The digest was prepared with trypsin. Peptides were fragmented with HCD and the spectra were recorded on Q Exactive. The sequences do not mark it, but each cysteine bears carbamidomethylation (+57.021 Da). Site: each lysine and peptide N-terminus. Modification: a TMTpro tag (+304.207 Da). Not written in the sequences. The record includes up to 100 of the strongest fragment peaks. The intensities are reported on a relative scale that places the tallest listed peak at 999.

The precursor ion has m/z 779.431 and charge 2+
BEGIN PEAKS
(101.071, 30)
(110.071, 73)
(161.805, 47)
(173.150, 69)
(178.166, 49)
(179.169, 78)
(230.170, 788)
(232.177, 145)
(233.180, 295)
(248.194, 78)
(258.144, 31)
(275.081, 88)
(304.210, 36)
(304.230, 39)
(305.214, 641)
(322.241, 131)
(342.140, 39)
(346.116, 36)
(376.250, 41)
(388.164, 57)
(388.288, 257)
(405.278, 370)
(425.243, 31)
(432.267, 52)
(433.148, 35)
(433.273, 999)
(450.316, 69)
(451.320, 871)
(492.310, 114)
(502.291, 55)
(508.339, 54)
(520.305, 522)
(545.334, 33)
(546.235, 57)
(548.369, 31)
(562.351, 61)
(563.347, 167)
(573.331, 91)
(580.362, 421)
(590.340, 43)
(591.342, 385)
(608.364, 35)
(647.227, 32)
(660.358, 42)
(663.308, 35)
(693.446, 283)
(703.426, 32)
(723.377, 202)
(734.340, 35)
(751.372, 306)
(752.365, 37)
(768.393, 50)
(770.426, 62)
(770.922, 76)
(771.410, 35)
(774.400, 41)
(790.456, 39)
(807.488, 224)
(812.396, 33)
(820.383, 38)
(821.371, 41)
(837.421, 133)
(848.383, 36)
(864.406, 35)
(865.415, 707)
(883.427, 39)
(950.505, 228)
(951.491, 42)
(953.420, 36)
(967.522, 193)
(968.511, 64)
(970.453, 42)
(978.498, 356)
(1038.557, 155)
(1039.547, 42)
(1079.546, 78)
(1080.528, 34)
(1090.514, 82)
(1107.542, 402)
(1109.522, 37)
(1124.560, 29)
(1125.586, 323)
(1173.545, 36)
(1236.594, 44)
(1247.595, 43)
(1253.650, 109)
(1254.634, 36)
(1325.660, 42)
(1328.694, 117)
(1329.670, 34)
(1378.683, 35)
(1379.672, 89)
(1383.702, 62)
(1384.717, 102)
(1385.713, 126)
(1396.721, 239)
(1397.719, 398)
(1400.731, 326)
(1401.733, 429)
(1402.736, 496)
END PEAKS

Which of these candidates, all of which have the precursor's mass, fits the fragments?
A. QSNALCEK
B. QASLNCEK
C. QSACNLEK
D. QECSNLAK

Candidate C. b and y ions matched to peaks: 8 for A, 8 for B, 14 for C and 4 for D.

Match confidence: 0.99
Fragment annotation: 101.07 Imm-Q, 275.08 internal CN, 305.21 intact tag, 346.12 internal ACN, 388.16 internal CNL, 405.28 a1, 433.15 internal SACN, 433.27 b1, 451.32 y1, 492.31 a2, 502.29 b2-H2O, 520.31 b2, 562.35 y2-H2O, 563.35 a3, 573.33 b3-H2O, 580.36 y2, 591.34 b3, 693.45 y3, 723.38 a4, 734.34 b4-NH3, 751.37 b4, 770.43 prec-H2O 2+, 770.92 prec-NH3 2+, 790.46 y4-NH3, 807.49 y4, 837.42 a5, 848.38 b5-NH3, 865.42 b5, 950.51 a6, 967.52 y5, 978.50 b6, 1038.56 y6, 1079.55 a7, 1090.51 b7-NH3, 1107.54 b7, 1125.59 y7